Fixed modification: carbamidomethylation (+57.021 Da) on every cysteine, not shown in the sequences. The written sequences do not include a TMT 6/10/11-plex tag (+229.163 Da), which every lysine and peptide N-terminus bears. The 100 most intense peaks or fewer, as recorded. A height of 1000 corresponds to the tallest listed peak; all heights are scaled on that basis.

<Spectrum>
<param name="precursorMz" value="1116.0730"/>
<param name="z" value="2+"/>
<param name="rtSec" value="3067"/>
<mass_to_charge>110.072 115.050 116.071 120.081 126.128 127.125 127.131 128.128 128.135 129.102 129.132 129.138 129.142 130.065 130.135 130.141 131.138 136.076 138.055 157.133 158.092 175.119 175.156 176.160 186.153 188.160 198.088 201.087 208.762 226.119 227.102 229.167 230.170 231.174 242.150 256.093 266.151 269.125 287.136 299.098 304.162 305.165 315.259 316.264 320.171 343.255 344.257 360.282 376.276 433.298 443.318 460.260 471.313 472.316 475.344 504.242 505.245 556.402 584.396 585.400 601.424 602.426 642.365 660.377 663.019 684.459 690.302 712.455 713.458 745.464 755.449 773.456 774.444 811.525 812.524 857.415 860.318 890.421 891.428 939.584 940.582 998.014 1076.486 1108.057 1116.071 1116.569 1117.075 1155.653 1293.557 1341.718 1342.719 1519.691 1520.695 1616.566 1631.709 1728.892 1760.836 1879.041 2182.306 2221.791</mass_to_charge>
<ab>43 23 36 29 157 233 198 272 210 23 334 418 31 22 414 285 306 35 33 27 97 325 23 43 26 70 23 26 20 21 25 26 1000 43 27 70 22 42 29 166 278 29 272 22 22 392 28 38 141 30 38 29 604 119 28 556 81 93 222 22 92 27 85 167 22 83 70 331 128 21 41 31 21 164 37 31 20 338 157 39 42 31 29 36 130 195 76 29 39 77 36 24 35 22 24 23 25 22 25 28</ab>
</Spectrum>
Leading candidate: LQLQVQSEADSLADAEER
ID confidence: almost certain
Formula: C90[13C]4H156N25[15N]O36; Mass error: +1.5 ppm; Share of listed intensity explained: 83%; Bonds covered: 12 of 17; Neutral mass: 2230.131 Da; Peptide ends: one end was not made by the enzyme; Residues the ladder does not order: S7-E8, A9-D10, S11-L12, A13-D14, A15-E16
Explained peaks: {"175.119": "y(1)", "304.162": "y(2)", "504.242": "y(4)", "690.302": "y(6)", "890.421": "y(8)", "1076.486": "y(10)", "1519.691": "y(14)", "1760.836": "y(16)", "343.255": "b(1)", "471.313": "b(2)", "584.396": "b(3)", "712.455": "b(4)", "811.525": "b(5)", "939.584": "b(6)", "1155.653": "b(8)", "1341.718": "b(10)", "158.092": "y(1)-NH3", "287.136": "y(2)-NH3", "315.259": "a(1)", "443.318": "a(2)", "556.402": "a(3)", "684.459": "a(4)", "1116.071": "parent²⁺", "201.087": "internal-EA", "242.150": "internal-QL", "230.170": "tag ion", "126.128": "reporter ion", "127.125": "reporter ion", "127.131": "reporter ion", "128.128": "reporter ion", "128.135": "reporter ion", "129.132": "reporter ion", "129.138": "reporter ion", "129.142": "reporter ion", "130.135": "reporter ion", "130.141": "reporter ion", "131.138": "reporter ion", "231.174": "tag ion iso1", "305.165": "y(2) iso1", "316.264": "a(1) iso1", "344.257": "b(1) iso1", "472.316": "b(2) iso1", "505.245": "y(4) iso1", "585.400": "b(3) iso1", "713.458": "b(4) iso1", "812.524": "b(5) iso1", "891.428": "y(8) iso1", "940.582": "b(6) iso1", "1116.569": "parent²⁺ iso1", "1117.075": "parent²⁺ iso2", "1342.719": "b(10) iso1", "1520.695": "y(14) iso1"}

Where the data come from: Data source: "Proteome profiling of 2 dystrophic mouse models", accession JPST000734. Species sampled: Mus musculus. Sample details: strain: C57BL/6 background; material: tibialis anterior muscle; health: mixed: healthy and Duchenne muscular dystrophy models; multiplexed genotypes: wild type, mdx, mdx52 (3 mice each); fraction: IEF fraction 07. Digestion was done with trypsin. Instrument used: Q Exactive. Fragmentation used: HCD.